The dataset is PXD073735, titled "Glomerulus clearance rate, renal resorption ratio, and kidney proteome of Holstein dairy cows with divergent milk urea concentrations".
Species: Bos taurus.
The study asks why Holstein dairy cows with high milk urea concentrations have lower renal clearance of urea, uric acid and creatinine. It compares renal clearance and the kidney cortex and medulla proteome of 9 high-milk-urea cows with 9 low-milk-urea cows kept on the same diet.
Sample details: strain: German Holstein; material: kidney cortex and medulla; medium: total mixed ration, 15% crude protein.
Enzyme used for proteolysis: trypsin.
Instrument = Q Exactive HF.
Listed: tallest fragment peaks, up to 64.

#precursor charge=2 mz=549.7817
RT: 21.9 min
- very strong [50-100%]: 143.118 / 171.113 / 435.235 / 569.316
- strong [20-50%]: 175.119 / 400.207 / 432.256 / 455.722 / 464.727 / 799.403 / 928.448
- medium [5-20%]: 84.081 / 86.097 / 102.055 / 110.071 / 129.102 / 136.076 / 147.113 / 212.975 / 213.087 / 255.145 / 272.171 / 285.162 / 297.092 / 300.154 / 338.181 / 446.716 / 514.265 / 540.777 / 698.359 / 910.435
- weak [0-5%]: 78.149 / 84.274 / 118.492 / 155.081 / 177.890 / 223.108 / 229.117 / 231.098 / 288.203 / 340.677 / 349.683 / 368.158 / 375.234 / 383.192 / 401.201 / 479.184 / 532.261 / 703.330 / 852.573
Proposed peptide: AVETEHGSIR, 99%
PTMs: none | Molecular formula: C45H75N15O17 | Backbone bonds with an ion: 9 of 9 | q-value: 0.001 | Protein match: Sarcosine dehydrogenase (SARDH, E1BB28) | Protein's organism: Bos taurus | Precursor neutral mass: 1097.549 Da | Cleavage: one end was not made by the enzyme | Order taken from the database: none
Annotation:
143.118	a2
171.113	b2
569.316	y5
455.722	y8-H2O²⁺
928.448	y8
464.727	y8²⁺
799.403	y7
432.256	y4
175.119	y1
400.207	y7²⁺
285.162	y5²⁺
698.359	y6
514.265	y9²⁺
540.777	precursor-H2O²⁺
86.097	immonium L/I
110.071	immonium H
102.055	immonium E
910.435	y8-H2O
300.154	b3
213.087	int. ET-H2O
229.117	int. VE
368.158	int. TEH
401.201	b4
288.203	y2
375.234	y3
340.677	y6-H2O²⁺
349.683	y6²⁺
383.192	b4-H2O
231.098	int. ET